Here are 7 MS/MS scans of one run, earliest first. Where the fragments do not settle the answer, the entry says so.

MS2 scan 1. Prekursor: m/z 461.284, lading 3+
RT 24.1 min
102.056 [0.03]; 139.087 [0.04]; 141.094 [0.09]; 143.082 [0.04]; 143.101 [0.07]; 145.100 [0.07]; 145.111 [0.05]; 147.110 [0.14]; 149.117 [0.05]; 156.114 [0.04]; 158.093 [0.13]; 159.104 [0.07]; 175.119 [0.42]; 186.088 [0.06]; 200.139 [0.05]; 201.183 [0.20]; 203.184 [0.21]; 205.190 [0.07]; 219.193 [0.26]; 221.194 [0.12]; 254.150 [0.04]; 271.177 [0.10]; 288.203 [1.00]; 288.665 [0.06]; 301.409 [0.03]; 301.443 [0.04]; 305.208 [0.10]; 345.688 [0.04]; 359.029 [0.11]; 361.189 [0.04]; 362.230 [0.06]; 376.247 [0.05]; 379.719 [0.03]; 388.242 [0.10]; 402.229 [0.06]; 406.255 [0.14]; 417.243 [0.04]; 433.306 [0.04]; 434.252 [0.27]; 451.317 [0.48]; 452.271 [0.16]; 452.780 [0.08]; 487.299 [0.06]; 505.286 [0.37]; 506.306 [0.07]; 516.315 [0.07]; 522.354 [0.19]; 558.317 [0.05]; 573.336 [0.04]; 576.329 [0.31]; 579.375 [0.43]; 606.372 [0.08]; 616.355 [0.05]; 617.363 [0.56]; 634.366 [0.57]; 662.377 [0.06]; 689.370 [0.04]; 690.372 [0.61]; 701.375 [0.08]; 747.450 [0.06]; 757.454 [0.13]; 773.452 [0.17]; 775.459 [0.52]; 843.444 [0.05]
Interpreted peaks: y1 at 451.317, y2 at 522.354, y3 at 579.375, b1 at 434.252, b2 at 505.286, b3 at 576.329, b4 at 690.372, y1-H2O at 433.306, b3-H2O at 558.317, b6-NH3 at 843.444, a1 at 406.255, a4 at 662.377, immonium E at 102.056
Candidate: [iTRAQ8plex]-EAANLGAK[iTRAQ8plex]
Confidence: 90%
Could also be: none found
Modifications: an iTRAQ 8-plex tag on the N-terminus and an iTRAQ 8-plex tag on K8
Residues whose order the peaks leave open: none

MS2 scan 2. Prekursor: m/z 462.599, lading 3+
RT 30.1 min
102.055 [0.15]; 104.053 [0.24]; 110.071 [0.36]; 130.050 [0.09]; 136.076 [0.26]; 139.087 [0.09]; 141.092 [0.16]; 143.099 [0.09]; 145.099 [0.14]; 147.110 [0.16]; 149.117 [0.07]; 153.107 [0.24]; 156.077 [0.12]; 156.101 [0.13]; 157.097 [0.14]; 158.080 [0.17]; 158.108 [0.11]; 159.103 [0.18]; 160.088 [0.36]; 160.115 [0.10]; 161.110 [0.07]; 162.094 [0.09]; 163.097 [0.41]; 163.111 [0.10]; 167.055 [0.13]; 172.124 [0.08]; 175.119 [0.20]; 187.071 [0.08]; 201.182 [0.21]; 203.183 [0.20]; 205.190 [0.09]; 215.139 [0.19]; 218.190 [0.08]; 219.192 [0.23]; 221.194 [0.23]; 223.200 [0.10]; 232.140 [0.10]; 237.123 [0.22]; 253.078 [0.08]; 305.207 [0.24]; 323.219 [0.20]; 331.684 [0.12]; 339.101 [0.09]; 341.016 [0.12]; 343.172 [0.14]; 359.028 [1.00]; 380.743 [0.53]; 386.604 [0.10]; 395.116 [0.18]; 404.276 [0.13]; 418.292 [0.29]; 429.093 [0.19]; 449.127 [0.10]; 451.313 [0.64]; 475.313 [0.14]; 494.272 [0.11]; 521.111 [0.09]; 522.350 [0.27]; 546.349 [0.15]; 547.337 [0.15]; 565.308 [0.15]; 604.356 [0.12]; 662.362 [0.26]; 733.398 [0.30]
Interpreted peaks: y1 at 451.313, y2 at 522.350, b1 at 418.292, b2 at 547.337, b3 at 604.356, b4 at 733.398, immonium E at 102.055, immonium M at 104.053, cleaved tag at 305.207
Candidate: [iTRAQ8plex]-IEGEMAK[iTRAQ8plex]
Confidence: 90%
Could also be: none found
Modifications: an iTRAQ 8-plex tag on the N-terminus and an iTRAQ 8-plex tag on K7
Residues whose order the peaks leave open: none

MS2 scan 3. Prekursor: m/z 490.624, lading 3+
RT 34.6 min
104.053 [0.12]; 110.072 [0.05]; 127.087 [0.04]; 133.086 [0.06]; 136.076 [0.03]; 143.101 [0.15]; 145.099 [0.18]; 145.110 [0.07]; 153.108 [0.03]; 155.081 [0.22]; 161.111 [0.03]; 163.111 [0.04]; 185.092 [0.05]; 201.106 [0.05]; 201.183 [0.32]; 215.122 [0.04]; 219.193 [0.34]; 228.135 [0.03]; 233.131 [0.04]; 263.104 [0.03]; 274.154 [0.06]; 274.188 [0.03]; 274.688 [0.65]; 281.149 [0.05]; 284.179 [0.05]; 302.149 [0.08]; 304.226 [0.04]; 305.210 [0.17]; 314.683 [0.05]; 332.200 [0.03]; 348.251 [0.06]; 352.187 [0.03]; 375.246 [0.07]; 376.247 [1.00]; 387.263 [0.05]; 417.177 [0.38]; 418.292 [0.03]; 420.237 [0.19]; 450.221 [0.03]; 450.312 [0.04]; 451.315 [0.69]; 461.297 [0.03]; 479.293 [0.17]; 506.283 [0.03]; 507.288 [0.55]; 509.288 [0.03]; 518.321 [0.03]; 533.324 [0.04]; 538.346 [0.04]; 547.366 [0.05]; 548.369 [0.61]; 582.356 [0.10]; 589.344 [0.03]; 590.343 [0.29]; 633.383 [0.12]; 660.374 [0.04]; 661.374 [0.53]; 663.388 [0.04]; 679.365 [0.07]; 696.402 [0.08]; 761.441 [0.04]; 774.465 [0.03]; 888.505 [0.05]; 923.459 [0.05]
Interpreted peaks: y1 at 451.315, y2 at 582.356, y3 at 696.402, b1 at 420.237, b2 at 533.324, b3 at 590.343, b4 at 661.374, b5 at 774.465, b6 at 888.505, y3-NH3 at 679.365, a4 at 633.383, immonium M at 104.053, cleaved tag at 305.210
Candidate: [iTRAQ8plex]-DIGAINMK[iTRAQ8plex]
Confidence: 95%
Could also be: none found
Modifications: an iTRAQ 8-plex tag on the N-terminus and an iTRAQ 8-plex tag on K8
Residues whose order the peaks leave open: none

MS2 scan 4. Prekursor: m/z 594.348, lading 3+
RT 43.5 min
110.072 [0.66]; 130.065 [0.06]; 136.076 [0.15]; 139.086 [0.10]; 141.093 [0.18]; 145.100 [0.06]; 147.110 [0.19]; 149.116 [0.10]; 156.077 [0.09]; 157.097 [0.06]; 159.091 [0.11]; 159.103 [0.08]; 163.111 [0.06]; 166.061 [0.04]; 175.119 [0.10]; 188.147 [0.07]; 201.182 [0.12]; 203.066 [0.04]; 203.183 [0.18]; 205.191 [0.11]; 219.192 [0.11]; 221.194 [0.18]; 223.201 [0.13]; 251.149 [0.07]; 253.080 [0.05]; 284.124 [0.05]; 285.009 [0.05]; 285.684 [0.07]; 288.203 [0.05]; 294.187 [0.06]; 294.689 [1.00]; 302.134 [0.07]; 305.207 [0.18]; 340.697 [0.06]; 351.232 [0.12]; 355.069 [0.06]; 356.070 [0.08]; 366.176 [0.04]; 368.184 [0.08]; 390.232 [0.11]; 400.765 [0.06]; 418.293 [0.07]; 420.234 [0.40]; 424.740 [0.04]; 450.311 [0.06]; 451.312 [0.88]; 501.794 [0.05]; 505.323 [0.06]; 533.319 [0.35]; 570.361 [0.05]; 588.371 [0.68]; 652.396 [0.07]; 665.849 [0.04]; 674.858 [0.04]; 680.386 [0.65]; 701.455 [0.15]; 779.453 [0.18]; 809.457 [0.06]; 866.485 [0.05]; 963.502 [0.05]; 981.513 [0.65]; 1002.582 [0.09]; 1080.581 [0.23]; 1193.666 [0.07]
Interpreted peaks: y1 at 451.312, y2 at 588.371, y2²⁺ at 294.689, y3 at 701.455, y3²⁺ at 351.232, b1 at 418.293, b2 at 533.319, b4 at 809.457, b5 at 866.485, b7 at 1080.581, b8 at 1193.666, y2-H2O at 570.361, a2 at 505.323, GV internal at 157.097, LH internal at 251.149, DLH internal at 366.176, immonium H at 110.072, immonium Y at 136.076
Candidate: [iTRAQ8plex]-LDLYGVDLHK[iTRAQ8plex]
Confidence: 75%
Could also be: [iTRAQ8plex]-LDLYGDVLHK[iTRAQ8plex] (prob. 5%)
Two adjacent residues could be the other way round.

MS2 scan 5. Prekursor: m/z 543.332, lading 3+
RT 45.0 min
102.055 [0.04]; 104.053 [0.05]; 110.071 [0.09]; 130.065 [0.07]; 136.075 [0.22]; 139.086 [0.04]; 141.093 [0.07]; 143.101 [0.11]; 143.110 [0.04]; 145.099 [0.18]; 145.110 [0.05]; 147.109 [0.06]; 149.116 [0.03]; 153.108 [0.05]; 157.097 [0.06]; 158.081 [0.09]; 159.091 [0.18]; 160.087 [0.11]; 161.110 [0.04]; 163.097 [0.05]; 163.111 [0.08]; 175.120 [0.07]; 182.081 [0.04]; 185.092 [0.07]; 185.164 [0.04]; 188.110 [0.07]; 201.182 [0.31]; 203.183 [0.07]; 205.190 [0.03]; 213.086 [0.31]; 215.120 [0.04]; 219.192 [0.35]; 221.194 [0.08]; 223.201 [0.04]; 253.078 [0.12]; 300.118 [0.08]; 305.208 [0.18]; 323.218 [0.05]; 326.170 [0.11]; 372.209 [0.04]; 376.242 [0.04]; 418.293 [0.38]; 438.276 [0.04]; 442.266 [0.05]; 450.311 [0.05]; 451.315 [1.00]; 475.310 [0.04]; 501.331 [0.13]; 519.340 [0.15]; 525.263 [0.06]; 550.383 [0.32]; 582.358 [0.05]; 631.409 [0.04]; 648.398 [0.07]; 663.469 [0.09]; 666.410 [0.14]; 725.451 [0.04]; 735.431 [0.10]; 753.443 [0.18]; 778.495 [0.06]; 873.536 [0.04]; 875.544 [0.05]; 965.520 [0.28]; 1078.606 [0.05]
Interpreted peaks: y1 at 451.315, y2 at 550.383, y3 at 663.469, y4 at 778.495, y5 at 875.544, y5²⁺ at 438.276, b1 at 418.293, b2 at 519.340, b3 at 666.410, b4 at 753.443, b6 at 965.520, b7 at 1078.606, b2-H2O at 501.331, b3-H2O at 648.398, b4-H2O at 735.431, a4 at 725.451, SP-CO internal at 157.097, SP internal at 185.092, PD internal at 213.086, SPD internal at 300.118, PDL internal at 326.170, cleaved tag at 305.208
Candidate: [iTRAQ8plex]-ITFSPDLVK[iTRAQ8plex]
Confidence: 99%
Could also be: none found
Modifications: an iTRAQ 8-plex tag on the N-terminus and an iTRAQ 8-plex tag on K9
Residues whose order the peaks leave open: none

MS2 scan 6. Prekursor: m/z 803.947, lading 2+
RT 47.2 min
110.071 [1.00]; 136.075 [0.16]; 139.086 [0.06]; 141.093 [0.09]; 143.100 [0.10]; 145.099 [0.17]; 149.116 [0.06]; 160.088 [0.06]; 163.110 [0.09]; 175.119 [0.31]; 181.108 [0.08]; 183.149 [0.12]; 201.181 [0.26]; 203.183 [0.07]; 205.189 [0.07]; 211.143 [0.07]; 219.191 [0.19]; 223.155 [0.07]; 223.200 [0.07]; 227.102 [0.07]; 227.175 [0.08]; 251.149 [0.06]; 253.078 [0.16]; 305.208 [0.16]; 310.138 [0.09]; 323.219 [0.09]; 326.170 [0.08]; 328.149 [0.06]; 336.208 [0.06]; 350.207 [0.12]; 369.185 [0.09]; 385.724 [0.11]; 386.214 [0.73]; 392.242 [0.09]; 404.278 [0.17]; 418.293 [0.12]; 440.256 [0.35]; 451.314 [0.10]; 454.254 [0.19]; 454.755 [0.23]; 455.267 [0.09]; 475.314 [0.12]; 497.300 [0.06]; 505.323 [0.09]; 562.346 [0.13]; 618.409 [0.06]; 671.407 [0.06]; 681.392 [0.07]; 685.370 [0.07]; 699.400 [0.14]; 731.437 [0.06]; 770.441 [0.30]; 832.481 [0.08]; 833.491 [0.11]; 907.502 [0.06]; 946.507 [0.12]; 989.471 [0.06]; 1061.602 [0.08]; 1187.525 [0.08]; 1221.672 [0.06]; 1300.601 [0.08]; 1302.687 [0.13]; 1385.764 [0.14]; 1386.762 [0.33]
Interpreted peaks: y1 at 175.119, y3 at 386.214, y9 at 989.471, b1 at 392.242, b2 at 505.323, b3 at 618.409, b9 at 1221.672, y3-NH3 at 369.185
Candidate: [iTRAQ8plex]-SLIGGFNLDPNR
Confidence: 60%
Could also be: none found

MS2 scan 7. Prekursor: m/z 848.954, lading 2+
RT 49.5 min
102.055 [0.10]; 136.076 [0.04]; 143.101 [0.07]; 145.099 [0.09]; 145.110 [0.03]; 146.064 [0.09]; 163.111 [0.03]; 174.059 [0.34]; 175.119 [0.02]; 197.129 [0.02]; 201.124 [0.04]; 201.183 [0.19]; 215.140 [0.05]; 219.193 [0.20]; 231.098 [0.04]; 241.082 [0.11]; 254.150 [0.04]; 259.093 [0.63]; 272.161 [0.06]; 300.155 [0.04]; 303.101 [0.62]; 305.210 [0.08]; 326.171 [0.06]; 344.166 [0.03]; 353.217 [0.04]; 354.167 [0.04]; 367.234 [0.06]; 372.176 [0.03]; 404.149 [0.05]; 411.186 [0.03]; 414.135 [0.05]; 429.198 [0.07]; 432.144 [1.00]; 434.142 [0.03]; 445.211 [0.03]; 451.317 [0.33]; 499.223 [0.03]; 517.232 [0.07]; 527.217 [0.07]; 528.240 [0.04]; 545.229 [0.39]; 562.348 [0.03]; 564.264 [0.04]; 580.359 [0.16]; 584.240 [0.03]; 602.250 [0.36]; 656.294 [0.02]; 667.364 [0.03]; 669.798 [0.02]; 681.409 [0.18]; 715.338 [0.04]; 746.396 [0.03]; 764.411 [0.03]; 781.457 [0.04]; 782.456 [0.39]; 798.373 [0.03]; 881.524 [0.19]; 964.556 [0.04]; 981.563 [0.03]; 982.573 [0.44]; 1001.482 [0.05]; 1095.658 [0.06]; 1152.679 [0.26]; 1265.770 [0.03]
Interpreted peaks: y1 at 451.317, y2 at 580.359, y3 at 681.409, y4 at 782.456, y5 at 881.524, y6 at 982.573, y7 at 1095.658, y8 at 1152.679, y9 at 1265.770, b1 at 174.059, b2 at 303.101, b3 at 432.144, b4 at 545.229, b5 at 602.250, b6 at 715.338, y2-H2O at 562.348, y6-H2O at 964.556, b3-H2O at 414.135, b4-H2O at 527.217, b5-H2O at 584.240, b7-H2O at 798.373, a1 at 146.064, a3 at 404.149, a4 at 517.232, IT-H2O internal at 197.129, TV internal at 201.124, IT internal at 215.140, TE internal at 231.098, EE-H2O internal at 241.082, GIT-H2O internal at 254.150, EE internal at 259.093, GIT internal at 272.161, EIG internal at 300.155, EEI-H2O internal at 354.167, EEI internal at 372.176, EEIG internal at 429.198, immonium E at 102.055, cleaved tag at 305.210
Candidate: [Acetyl]-MEEIGITVTTEK[iTRAQ8plex]
Confidence: 99%
Could also be: none found
Modifications: acetylation on the N-terminus and an iTRAQ 8-plex tag on K12
Residues whose order the peaks leave open: none

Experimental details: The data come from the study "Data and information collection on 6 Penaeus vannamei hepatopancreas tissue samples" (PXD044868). Material from Penaeus vannamei was analysed. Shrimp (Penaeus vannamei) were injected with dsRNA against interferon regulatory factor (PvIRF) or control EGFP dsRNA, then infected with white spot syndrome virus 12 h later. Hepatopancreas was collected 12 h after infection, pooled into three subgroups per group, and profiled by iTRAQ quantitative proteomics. Proteolysis was carried out with trypsin. Mass spectrometer used: Q Exactive HF.